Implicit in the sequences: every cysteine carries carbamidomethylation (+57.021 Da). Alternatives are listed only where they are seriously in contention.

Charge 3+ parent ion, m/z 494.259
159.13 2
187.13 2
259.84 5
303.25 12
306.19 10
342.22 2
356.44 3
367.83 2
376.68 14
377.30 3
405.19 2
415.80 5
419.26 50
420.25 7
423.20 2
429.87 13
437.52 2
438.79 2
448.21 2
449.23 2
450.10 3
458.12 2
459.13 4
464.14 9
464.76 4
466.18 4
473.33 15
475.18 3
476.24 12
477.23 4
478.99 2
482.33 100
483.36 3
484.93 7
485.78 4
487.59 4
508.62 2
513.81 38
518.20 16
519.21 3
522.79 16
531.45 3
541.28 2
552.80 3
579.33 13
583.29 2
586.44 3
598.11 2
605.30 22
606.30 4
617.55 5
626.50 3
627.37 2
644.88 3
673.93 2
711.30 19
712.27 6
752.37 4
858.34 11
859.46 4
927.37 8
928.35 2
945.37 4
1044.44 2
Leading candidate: EWKDGLFSVIMR
Confidence: near certain, 99%
Competing matches: none in contention
Modified residues: none | Explained intensity: 66% | Observed mass: 1479.755 Da | Residues the ladder does not order: E1-W2, K3-L6, M11-R12
Labelled peaks: 306.19 (y2); 419.26 (y3); 518.20 (y4); 259.84 (y4²⁺); 605.30 (y5); 303.25 (y5²⁺); 752.37 (y6); 376.68 (y6²⁺); 583.29 (y10²⁺); 438.79 (b7²⁺); 482.33 (b8²⁺); 711.30 (b6-H2O); 858.34 (b7-H2O); 429.87 (b7-H2O²⁺); 473.33 (b8-H2O²⁺); 522.79 (b9-H2O²⁺); 579.33 (b10-H2O²⁺); 159.13 (W immonium); 420.25 (y3 13C); 606.30 (y5 13C); 712.27 (b6-H2O 13C); 859.46 (b7-H2O 13C)

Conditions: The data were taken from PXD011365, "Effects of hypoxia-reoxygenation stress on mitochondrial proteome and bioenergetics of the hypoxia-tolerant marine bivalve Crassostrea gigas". The sample derives from Magallana gigas. The sample: material: gill mitochondria; extract: phosphoprotein-enriched mitochondrial proteins. The digest was prepared with trypsin. Fragment tolerance: 0.5 m/z.